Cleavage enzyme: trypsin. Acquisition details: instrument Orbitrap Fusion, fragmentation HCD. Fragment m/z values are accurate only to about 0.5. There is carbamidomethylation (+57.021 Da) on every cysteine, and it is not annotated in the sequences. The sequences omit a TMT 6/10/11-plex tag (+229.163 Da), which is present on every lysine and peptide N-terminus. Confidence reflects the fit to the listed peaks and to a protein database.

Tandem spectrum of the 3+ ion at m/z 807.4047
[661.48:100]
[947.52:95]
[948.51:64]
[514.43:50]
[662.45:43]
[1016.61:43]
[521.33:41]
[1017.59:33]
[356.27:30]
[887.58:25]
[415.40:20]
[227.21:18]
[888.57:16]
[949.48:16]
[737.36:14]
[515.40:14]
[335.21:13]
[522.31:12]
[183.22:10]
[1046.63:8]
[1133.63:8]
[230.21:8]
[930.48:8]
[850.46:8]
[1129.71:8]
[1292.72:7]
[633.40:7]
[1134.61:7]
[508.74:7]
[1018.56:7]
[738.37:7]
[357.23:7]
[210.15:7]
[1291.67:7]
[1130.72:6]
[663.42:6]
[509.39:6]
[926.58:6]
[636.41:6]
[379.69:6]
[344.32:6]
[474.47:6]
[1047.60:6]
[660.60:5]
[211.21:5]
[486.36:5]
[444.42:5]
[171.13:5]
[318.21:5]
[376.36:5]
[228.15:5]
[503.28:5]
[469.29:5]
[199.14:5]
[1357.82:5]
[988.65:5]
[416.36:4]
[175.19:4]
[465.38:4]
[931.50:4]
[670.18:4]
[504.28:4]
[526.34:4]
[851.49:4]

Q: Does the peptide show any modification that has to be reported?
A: No modifications to list.

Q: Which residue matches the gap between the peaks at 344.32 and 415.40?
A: Delta = 71.08; match: alanine (A) (residue mass 71.04).

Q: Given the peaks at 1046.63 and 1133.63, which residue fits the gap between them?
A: The spacing of 87.00 matches serine (S), whose residue mass is 87.03.

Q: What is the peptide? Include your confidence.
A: NAVFPEELGTSVPLTDGECR (prob. 99%)

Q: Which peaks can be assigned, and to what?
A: y1 (175.19), y2 (335.21), y4 (521.33), y5 (636.41), y6 (737.36), y7 (850.46), y8 (947.52), y8(2+) (474.47), y9 (1046.63), y10 (1133.63), y12 (1291.67), b1 (344.32), b2 (415.40), b3 (514.43), b4 (661.48), b6 (887.58), b7 (1016.61), b8 (1129.71), y2-NH3 (318.21), y4-H2O (503.28), y8-NH3 (930.48), b11-NH3 (1357.82), a3 (486.36), a7 (988.65), b2+i (416.36), b3+i (515.40), y4+i (522.31), b4+i (662.45), y6+i (738.37), y7+i (851.49), b6+i (888.57), y8-NH3+i (931.50), y8+i (948.51), b7+i (1017.59), y9+i (1047.60), b8+i (1130.72)

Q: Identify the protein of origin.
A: PH-interacting protein (PHIP, Q8WWQ0), residues 1126 to 1145.